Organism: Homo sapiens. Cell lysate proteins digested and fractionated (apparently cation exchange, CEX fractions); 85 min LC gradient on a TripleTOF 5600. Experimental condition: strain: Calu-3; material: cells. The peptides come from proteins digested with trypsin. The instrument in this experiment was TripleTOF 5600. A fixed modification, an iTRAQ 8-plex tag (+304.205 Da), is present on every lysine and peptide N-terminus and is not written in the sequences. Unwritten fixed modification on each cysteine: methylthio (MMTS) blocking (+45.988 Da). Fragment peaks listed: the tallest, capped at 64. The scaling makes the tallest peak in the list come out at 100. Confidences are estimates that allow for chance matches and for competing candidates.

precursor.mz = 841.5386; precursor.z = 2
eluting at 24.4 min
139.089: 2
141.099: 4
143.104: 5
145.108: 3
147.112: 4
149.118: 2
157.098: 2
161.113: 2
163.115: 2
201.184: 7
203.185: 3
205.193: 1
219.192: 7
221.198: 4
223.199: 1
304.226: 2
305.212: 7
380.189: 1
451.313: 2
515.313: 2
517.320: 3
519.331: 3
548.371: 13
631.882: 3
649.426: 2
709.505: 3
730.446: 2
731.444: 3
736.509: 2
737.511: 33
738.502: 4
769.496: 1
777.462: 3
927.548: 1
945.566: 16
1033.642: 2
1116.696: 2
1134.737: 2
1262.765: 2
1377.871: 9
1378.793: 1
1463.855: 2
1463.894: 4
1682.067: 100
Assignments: 451.313 y1 +K, 548.371 y2 +P, 649.426 y3 +T, 777.462 y5 +GA, 945.566 y7 +PA, 737.511 b1 +K, 1033.642 b5, 927.548 y7-H2O, 1116.696 b6-H2O, 709.505 a1, 1682.067 precursor, 305.212 whole tag
Top candidate: KPAGATPK (0.99)
Theoretical neutral mass: 1681.0655 Da
Mass error: -1.7 ppm
Matched intensity: 66%
Cleavages seen: 5 of 7
Protein match: Histone H1.5 (H1-5, P16401)
Organism: Homo sapiens
Precursor neutral mass: 1681.063 Da
Stretches of unproven order: P2-A3, G4-A5